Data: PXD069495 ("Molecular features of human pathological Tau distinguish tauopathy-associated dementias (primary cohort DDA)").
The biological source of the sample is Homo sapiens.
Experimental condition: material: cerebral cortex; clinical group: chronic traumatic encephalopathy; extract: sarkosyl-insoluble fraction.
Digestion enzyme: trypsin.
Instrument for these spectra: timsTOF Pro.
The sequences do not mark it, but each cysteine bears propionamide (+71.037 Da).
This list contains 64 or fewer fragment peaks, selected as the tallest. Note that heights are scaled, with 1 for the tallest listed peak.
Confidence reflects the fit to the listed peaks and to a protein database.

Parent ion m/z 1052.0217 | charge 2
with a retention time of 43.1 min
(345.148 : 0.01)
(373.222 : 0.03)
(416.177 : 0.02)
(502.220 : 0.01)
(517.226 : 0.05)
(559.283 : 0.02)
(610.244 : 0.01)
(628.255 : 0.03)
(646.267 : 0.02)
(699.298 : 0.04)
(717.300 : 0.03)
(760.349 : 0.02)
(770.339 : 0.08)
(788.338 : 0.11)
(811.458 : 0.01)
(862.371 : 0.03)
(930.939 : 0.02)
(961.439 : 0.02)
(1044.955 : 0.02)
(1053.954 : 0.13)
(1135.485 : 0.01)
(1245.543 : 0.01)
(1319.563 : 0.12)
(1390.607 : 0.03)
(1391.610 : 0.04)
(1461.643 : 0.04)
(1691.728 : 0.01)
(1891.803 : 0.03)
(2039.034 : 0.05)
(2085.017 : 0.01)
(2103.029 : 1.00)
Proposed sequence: YGM[+15.9949]NPHQTPAQLYTLQPK [uncertain]
Peak identities:
- precursor, 2103.029